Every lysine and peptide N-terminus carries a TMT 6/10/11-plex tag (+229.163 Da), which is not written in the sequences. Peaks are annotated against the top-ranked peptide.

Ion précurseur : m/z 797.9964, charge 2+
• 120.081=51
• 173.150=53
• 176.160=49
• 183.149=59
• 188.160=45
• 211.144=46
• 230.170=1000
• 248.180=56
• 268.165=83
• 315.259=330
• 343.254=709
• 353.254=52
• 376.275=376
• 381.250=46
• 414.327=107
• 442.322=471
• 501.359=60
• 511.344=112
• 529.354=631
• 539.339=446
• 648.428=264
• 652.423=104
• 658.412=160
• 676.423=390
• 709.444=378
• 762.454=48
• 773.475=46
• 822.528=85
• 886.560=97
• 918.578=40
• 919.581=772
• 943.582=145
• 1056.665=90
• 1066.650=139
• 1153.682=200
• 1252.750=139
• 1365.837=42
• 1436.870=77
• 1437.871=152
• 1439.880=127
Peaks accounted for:
230.170  intact tag
919.581  y6+
343.254  b1+
529.354  b3+
442.322  b2+
539.339  y2+
676.423  b4+
709.444  y4+
376.275  y1+
315.259  a1+
648.428  a4+
1153.682  y8+
658.412  b4-H2O+
943.582  b7+
1066.650  y7+
1252.750  y9+
511.344  b3-H2O+
414.327  a2+
652.423  y3+
886.560  b6+
1056.665  b8+
822.528  y5+
268.165  internal-PIG
501.359  a3+
183.149  internal-PI-CO
120.081  immonium F
211.144  internal-PI
381.250  internal-PIGI
773.475  b5+
Proposed peptides:
1. LVSFPIGIYK, probability 99%
PTMs: only the fixed ones | Elemental formula: C73[13C]8H129N13[15N]2O17 | Theoretical neutral mass: 1593.9900 Da | Cleavages seen: 9 of 9 | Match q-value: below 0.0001 | Source protein: Leucine rich repeat containing 20 (LRRC20, A0A9L0TG65) | Protein's organism: Equus caballus | Residues whose order the peaks leave open: none

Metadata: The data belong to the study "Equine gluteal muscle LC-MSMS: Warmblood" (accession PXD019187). The sample under study is from Equus caballus. Sample details: strain: Warmblood; material: gluteus medius muscle; mixed groups: myofibrillar myopathy and control horses in one TMT10 set; extract: RIPA buffer protein extract, tryptic peptides. The peptides come from proteins digested with trypsin. Instrument used: Q Exactive HF.